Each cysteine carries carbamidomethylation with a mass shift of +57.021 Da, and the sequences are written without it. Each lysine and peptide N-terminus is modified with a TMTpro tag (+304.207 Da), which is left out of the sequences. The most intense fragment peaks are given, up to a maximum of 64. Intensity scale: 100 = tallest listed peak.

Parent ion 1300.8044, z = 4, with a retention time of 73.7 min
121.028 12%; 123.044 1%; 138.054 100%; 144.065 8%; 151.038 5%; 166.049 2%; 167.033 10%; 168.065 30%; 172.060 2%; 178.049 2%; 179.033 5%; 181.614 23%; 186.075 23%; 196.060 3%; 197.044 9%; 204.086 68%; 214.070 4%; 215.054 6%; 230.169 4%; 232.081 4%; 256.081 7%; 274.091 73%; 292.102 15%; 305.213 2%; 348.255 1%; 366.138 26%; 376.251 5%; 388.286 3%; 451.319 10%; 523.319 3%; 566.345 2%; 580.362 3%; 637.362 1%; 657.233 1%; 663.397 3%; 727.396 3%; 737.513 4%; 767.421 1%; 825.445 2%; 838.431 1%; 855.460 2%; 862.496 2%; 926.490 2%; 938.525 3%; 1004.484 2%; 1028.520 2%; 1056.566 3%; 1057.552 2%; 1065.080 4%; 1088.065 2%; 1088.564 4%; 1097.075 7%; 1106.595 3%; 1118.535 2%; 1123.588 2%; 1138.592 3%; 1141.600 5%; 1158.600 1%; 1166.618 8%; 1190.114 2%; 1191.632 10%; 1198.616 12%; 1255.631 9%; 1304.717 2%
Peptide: AFNSTLPTMAQM[Oxidation]EK with an N-glycan of about 3007 Da, composition not settled
Match confidence: 90%
Runners-up: none in contention
Matched peaks: y1+ = 451.319; y2+ = 580.362; y3+ = 727.396; y4+ = 855.460; y5+ = 926.490; y8+ = 1255.631; b1+ = 376.251; b2+ = 523.319; b3+ = 637.362; b5+ = 825.445; b6+ = 938.525; y3-CH4SO+ = 663.397; y4-NH3+ = 838.431; y5-CH4SO+ = 862.496; y8-CH4SO+ = 1191.632; y9-CH4SO+ = 1304.717; a1+ = 348.255; HexNAc fragment oxonium = 138.054; HexNAc fragment oxonium = 144.065; HexNAc-2H2O oxonium = 168.065; HexNAc-H2O oxonium = 186.075; HexNAc oxonium = 204.086; NeuAc-H2O oxonium = 274.091; NeuAc oxonium = 292.102; HexHexNAc oxonium = 366.138; HexHexNAcNeuAc oxonium = 657.233; Y0++ = 1097.075; Y1++ = 1198.616; tag ion = 305.213

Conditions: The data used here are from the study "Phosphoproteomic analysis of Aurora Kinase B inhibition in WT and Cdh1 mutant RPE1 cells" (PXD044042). The biological source of the sample is Homo sapiens. Recorded for this sample: strain: RPE1; material: cells; tmt mix: wild type and Cdh1 mutant, barasertib and untreated. Enzyme used for proteolysis: trypsin. Fragmentation was carried out by HCD, with Orbitrap Eclipse as the instrument.